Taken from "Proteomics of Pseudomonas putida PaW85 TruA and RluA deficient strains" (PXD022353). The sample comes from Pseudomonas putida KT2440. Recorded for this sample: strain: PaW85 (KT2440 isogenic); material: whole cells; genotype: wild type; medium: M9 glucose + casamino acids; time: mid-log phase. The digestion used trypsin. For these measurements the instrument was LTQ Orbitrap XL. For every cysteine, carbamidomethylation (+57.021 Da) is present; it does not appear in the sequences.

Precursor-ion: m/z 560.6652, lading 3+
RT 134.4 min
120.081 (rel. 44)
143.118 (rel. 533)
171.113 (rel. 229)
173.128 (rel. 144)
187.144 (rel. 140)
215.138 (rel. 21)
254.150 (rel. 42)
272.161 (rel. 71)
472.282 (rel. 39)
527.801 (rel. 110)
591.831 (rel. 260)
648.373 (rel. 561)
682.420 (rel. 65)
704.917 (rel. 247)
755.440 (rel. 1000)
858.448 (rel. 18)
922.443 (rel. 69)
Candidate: AVTLLQSREPILSPR
Conf.: 0.99
Modified residues: none
Error: +0.5 ppm
Share of listed intensity explained: 92%
Backbone bonds with an ion: 8 of 14
Protein: Tol-Pal system protein TolB (tolB, P0A173)
Location: 192-206
Protein's organism: Pseudomonas putida
Order taken from the database: A1-V2, S7-E9, P10-I11, L12-S13, P14-R15
Ions assigned: 143.118 (a2); 171.113 (b2); 187.144 (internal TL-CO); 215.138 (internal TL); 254.150 (b3-H2O); 272.161 (b3); 472.282 (y4); 527.801 (y9^2); 591.831 (y10^2); 648.373 (y11^2); 682.420 (y6); 704.917 (b13^2); 755.440 (y13^2)